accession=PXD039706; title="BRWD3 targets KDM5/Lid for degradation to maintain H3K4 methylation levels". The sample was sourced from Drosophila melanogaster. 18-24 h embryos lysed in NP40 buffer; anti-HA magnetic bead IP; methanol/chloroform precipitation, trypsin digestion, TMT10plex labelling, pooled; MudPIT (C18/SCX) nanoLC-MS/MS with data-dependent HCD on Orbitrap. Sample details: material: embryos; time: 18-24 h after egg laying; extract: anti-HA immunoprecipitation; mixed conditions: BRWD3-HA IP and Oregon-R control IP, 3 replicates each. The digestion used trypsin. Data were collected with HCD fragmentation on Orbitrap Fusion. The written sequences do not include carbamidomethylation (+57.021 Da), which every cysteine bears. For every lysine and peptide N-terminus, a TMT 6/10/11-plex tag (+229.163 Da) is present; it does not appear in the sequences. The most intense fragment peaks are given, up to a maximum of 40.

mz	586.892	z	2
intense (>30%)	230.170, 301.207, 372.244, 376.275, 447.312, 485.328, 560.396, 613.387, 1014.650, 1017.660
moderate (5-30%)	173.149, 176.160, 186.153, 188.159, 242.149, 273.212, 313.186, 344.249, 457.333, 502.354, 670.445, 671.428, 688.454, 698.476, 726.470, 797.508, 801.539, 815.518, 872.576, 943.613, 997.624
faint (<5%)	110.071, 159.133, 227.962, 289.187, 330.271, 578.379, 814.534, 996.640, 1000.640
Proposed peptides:
  AALQLAK | 99%
Modified residues: only the fixed ones
Monoisotopic mass: 1171.7694 Da
Backbone bonds with an ion: 6 of 6
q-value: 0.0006
Measured neutral mass: 1171.769 Da
Stretches of unproven order: none
What each peak is:
376.28 y1
447.31 y2
560.40 y3
688.45 y4
801.54 y5
872.58 y6
301.21 b1
372.24 b2
485.33 b3
613.39 b4
726.47 b5
797.51 b6
670.45 y4-H2O
671.43 y4-NH3
273.21 a1
344.25 a2
457.33 a3
698.48 a5
578.38 precursor-NH3^2
242.15 int. LQ
313.19 int. ALQ
230.17 intact tag